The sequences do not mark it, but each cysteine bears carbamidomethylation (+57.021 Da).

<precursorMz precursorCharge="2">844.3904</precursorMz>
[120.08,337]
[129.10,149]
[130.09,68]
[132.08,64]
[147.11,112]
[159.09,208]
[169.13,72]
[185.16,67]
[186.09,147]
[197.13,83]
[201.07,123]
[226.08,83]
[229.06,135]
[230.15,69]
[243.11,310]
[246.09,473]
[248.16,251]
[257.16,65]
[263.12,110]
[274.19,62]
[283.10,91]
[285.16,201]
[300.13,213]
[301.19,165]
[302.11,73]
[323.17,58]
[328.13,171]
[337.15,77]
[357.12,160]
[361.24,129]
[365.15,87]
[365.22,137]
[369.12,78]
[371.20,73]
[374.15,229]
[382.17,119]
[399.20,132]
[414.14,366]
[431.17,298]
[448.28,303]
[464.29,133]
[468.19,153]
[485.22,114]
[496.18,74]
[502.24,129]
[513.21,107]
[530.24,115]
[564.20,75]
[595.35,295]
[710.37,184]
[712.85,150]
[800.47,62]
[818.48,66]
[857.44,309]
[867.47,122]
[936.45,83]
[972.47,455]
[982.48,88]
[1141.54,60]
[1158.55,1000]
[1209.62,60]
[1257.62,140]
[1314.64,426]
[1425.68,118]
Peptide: MNQGVWDFDFSLTK
ID confidence: high
Competing matches: none close
Molecular formula: C77H110N18O23S | Mass error: -2.9 ppm | Protein: NADH dehydrogenase [ubiquinone] 1 alpha subcomplex subunit 11 (PSYICH_LOCUS10829, A0A9P0D1J9) | Position in protein: 145-158 | Measured neutral mass: 1686.766 Da
Fragment assignments: [(147.11, "y1+"), (248.16, "y2+"), (361.24, "y3+"), (448.28, "y4+"), (595.35, "y5+"), (710.37, "y6+"), (857.44, "y7+"), (972.47, "y8+"), (1158.55, "y9+"), (1257.62, "y10+"), (1314.64, "y11+"), (246.09, "b2+"), (374.15, "b3+"), (431.17, "b4+"), (530.24, "b5+"), (129.10, "y1-H2O+"), (130.09, "y1-NH3+"), (230.15, "y2-H2O+"), (1425.68, "y12-NH3+"), (712.85, "y12-H2O++"), (229.06, "b2-NH3+"), (357.12, "b3-NH3+"), (414.14, "b4-NH3+"), (513.21, "b5-NH3+"), (502.24, "a5+"), (186.09, "int QG"), (243.11, "int NQ"), (285.16, "int QGV"), (300.13, "int NQG"), (302.11, "int WD"), (399.20, "int NQGV"), (120.08, "imm(F)"), (159.09, "imm(W)")]

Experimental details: Sample organism: Psylliodes chrysocephalus. Conditions of this sample: material: whole body, adult females (pool of 4). The protease used was trypsin. Acquired on Q Exactive with HCD.